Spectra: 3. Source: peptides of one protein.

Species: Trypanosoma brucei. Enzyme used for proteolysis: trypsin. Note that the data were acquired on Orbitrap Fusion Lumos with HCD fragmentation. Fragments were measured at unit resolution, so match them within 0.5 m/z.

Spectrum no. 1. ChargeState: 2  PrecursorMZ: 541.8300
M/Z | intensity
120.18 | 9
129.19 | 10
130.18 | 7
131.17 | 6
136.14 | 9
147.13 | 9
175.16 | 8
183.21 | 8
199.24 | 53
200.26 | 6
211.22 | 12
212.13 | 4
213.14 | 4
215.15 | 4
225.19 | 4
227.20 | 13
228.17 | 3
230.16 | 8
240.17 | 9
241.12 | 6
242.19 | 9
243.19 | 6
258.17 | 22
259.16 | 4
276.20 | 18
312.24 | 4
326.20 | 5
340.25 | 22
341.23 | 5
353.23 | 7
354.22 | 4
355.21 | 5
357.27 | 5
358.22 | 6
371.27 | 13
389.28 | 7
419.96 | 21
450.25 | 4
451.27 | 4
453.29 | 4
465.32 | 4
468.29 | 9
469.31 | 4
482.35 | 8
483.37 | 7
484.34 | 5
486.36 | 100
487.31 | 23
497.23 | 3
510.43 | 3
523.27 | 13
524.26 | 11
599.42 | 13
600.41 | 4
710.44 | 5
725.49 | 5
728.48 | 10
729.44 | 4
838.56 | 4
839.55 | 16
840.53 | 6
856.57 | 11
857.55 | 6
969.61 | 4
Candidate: LLQEIPLEK (0.99)
Annotated peaks: 486.36 -> y4; 199.24 -> a2; 487.31 -> y4+i; 258.17 -> y2-H2O; 419.96 -> y7-H2O^2; 276.20 -> y2; 839.55 -> y7-NH3; 599.42 -> y5; 371.27 -> y3-H2O; 227.20 -> b2; 856.57 -> y7; 728.48 -> y6; 129.19 -> y1-H2O; 468.29 -> y4-H2O; 147.13 -> y1; 389.28 -> y3; 857.55 -> y7+i; 840.53 -> y7-NH3+i; 355.21 -> b3; 710.44 -> y6-H2O; 484.34 -> b4; 729.44 -> y6+i; 838.56 -> y7-H2O; 600.41 -> y5+i; 969.61 -> y8

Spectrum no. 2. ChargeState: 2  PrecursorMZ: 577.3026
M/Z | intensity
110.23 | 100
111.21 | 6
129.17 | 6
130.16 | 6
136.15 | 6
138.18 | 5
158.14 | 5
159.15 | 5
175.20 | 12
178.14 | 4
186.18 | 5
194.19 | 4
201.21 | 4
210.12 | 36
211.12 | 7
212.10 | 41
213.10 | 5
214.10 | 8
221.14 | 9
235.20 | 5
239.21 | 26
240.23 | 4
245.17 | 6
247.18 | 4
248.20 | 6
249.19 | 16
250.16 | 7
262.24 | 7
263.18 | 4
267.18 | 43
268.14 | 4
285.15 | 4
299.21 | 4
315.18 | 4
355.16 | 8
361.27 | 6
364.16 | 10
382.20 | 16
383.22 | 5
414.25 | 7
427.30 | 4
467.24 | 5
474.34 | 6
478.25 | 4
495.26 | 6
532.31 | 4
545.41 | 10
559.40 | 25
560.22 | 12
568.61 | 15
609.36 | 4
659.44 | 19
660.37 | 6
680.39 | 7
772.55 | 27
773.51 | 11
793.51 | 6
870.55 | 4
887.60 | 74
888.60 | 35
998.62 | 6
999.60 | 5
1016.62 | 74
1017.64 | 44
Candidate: HEDLNALVSR (0.99)
Annotated peaks: 887.60 -> y8; 1016.62 -> y9; 1017.64 -> y9+i; 267.18 -> b2; 888.60 -> y8+i; 772.55 -> y7; 239.21 -> a2; 659.44 -> y6; 382.20 -> b3; 249.19 -> b2-H2O; 568.61 -> parent-H2O^2; 175.20 -> y1; 773.51 -> y7+i; 545.41 -> y5; 364.16 -> b3-H2O; 262.24 -> y2; 680.39 -> b6; 245.17 -> y2-NH3; 361.27 -> y3; 474.34 -> y4; 495.26 -> b4; 998.62 -> y9-H2O; 660.37 -> y6+i; 793.51 -> b7; 467.24 -> a4; 158.14 -> y1-NH3; 383.22 -> b3+i; 609.36 -> b5; 870.55 -> y8-NH3

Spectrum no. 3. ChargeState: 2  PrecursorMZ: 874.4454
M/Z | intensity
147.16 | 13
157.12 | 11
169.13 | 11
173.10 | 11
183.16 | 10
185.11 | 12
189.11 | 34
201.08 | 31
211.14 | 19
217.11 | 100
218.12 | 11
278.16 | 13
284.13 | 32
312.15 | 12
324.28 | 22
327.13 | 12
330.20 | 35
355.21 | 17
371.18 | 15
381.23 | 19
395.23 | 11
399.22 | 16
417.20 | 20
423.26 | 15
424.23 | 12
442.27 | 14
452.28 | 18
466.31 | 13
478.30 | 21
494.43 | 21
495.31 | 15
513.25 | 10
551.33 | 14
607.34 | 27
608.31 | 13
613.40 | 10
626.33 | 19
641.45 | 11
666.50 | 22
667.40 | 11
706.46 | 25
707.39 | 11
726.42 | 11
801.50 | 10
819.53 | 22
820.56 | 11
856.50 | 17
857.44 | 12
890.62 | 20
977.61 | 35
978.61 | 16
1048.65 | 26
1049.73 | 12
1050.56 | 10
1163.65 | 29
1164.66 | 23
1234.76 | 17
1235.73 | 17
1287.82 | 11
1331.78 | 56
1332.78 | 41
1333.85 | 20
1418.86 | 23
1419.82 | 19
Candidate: SEISPADASALVESLMK (0.99)
Annotated peaks: 217.11 -> b2; 1331.78 -> y13; 1332.78 -> y13+i; 330.20 -> b3; 977.61 -> y9; 189.11 -> a2; 1163.65 -> y11; 607.34 -> y5; 1048.65 -> y10; 706.46 -> y6; 1418.86 -> y14; 1164.66 -> y11+i; 819.53 -> y7; 666.50 -> y13^2; 478.30 -> y4; 417.20 -> b4; 890.62 -> y8; 1419.82 -> y14+i; 1234.76 -> y12; 978.61 -> y9+i; 399.22 -> b4-H2O; 608.31 -> y5+i; 278.16 -> y2; 147.16 -> y1; 312.15 -> b3-H2O; 1049.73 -> y10+i; 707.39 -> y6+i; 820.56 -> y7+i; 801.50 -> y7-H2O

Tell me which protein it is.
Pentacotripeptide-repeat region of PRORP domain-containing protein (Tb09.211.3720, Q38DD7).

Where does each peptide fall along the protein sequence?
SEISPADASALVESLMK (103-119), LLQEIPLEK (201-209), HEDLNALVSR (567-576).

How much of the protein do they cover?
Coverage: 36 of 1022 residues, 4%.